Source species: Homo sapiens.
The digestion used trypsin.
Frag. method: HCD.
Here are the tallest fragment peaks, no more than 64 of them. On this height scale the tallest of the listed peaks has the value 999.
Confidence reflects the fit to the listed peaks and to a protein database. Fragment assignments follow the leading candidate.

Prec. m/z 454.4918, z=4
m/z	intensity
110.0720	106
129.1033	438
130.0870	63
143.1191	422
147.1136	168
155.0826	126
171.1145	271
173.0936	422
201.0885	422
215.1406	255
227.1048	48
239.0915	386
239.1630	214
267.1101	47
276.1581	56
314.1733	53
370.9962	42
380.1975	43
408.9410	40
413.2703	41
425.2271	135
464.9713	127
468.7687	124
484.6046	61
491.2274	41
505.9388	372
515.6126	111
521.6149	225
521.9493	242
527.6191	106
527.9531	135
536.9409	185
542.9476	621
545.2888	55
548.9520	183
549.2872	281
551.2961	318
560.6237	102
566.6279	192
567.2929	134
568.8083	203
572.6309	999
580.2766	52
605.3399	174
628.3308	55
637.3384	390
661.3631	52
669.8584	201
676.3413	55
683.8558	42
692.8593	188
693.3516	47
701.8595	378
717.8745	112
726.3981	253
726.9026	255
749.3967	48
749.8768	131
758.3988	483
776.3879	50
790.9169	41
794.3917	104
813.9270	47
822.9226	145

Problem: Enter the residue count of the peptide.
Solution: 15 amino acid residues.

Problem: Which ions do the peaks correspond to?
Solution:
  147.1136 y1 +K
  276.1581 y2 +E
  551.2961 y4 +M(ox)K
  468.7687 y7^2 +KEK
  568.8083 y9^2 +AE
  637.3384 y10^2 +H
  425.2271 y10^3
  701.8595 y11^2 +E
  758.3988 y12^2 +I
  505.9388 y12^3
  822.9226 y13^2 +E
  548.9520 y13^3
  572.6309 y14^3 +A
  171.1145 b2 +VA
  129.1033 y1-H2O
  130.0870 y1-NH3
  605.3399 y10-CH4SO^2
  628.3308 y10-H2O^2
  669.8584 y11-CH4SO^2
  692.8593 y11-H2O^2
  693.3516 y11-NH3^2
  726.3981 y12-CH4SO^2
  749.3967 y12-H2O^2
  813.9270 y13-H2O^2
  143.1191 a2
  173.0936 internal-AE-CO
  201.0885 internal-AE
  267.1101 internal-EH
  314.1733 internal-AEI
  380.1975 internal-IEH
  110.0720 imm(H)
  549.2872 y13^3 13C
  726.9026 y12-CH4SO^2 13C

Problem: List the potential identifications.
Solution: VAEIEHAEKEKM(ox)KEK
Confidence: confident